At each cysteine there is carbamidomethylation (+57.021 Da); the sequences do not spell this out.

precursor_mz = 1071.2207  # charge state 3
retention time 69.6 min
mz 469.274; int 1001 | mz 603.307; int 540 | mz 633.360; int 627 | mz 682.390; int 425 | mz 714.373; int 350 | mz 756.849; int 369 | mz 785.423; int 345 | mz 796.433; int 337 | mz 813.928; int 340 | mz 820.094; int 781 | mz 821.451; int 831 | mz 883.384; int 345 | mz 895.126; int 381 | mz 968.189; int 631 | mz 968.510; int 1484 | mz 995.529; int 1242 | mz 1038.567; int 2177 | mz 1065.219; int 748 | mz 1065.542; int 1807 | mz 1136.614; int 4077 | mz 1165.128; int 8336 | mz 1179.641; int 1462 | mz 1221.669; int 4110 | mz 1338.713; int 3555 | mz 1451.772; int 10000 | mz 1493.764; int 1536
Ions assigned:
y5+: 469.27
y9+: 821.45
y14++: 682.39
y16++: 796.43
y23++: 1136.61
y24++: 1165.13
y25++: 1221.67
y27++: 1338.71
y29++: 1451.77
b7+: 883.38
b7-H3PO4+: 785.42
prec-H3PO4+++: 1038.57
prec-H2O+++: 1065.22
prec-NH3+++: 1065.54
Assignment: KT[Phospho]PESFLGPNAALVDLDSLVSRPGPTPPGAK (probable)
Monoisotopic mass: 3210.6326 Da | Precursor error: +2.4 ppm | Explained intensity: 80% | Observed mass: 3210.640 Da

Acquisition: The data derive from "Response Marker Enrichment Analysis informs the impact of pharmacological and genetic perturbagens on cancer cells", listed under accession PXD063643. Sample from Homo sapiens. Cleaved with trypsin. MS used: Q Exactive.